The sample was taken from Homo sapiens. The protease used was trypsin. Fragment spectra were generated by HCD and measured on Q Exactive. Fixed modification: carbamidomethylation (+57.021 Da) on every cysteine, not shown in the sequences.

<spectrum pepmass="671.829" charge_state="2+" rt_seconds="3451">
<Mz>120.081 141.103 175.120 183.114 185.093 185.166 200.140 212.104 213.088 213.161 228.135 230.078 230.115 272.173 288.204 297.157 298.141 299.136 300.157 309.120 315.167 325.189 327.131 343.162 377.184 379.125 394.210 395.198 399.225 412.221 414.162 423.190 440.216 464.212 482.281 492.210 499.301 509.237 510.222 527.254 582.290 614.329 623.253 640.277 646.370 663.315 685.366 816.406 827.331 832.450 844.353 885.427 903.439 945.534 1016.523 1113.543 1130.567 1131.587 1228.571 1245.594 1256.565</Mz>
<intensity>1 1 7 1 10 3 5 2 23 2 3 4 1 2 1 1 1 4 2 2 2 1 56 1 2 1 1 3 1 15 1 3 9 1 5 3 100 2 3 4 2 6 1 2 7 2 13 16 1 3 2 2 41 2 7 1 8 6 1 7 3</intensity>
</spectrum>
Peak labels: 175.120 y1; 185.093 a2; 200.140 internal-NL-CO; 212.104 internal-PN; 213.088 b2; 228.135 internal-NL; 230.078 internal-DN; 288.204 y2; 297.157 internal-NLS-H2O; 299.136 a3; 309.120 b3-H2O; 315.167 internal-NLS; 325.189 internal-PNI; 327.131 b3; 343.162 internal-DNL; 412.221 a4; 423.190 b4-NH3; 440.216 b4; 499.301 y4; 509.237 b5-H2O; 510.222 b5-NH3; 614.329 y5; 640.277 b6-H2O; 663.315 parent-NH3++; 685.366 y6; 816.406 y7; 827.331 b8-NH3; 844.353 b8; 885.427 y8-H2O; 903.439 y8; 1016.523 y9; 1113.543 y10-NH3; 1130.567 y10; 1228.571 y11-NH3; 1245.594 y11
Rank 1: PDNLSMADPNIR, 99%
Formula: C55H91N17O20S | Monoisotopic mass: 1341.6347 Da | Backbone bonds with an ion: 10 of 11 | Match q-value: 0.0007 | Taxon: Homo sapiens